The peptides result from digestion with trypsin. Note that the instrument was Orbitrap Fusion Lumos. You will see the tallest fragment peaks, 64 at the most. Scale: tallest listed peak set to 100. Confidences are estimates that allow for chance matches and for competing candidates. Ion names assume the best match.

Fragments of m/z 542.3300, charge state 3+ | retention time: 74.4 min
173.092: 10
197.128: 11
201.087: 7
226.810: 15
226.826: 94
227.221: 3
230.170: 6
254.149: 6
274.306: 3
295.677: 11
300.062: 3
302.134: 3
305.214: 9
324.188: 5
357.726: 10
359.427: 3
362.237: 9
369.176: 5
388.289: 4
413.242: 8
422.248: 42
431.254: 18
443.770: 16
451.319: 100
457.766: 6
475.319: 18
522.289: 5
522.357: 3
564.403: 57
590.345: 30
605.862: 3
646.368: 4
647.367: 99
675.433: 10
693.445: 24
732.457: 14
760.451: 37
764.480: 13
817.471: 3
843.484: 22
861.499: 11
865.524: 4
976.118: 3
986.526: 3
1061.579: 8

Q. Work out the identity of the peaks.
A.
- y1+ +K[TMTpro], 451.319
- y2+ +L, 564.403
- y3+ +Q[Deamidated], 693.445
- y4+ +A, 764.480
- y5+ +T, 865.524
- b1+ +[TMTpro]-G, 362.237
- b2+ +I, 475.319
- b3+ +D, 590.345
- b4+ +G, 647.367
- b5+ +L, 760.451
- b6+ +T, 861.499
- b8+ +AQ[Deamidated], 1061.579
- y3-H2O+, 675.433
- b6-H2O+, 843.484
- a5+, 732.457
- TA internal, 173.092
- AQ[Deamidated] internal, 201.087
- TAQ[Deamidated] internal, 302.134
- cleaved tag, 305.214

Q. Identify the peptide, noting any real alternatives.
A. [TMTpro]-GIDGLTAQ[Deamidated]LK[TMTpro] (high)

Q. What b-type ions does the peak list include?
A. b1, b2, b3, b4, b5, b6 and b8.

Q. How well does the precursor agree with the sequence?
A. Theory gives m/z 542.3304; the error is then -0.7 ppm.

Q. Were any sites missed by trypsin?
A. No.

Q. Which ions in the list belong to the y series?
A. y1, y2, y3, y4 and y5.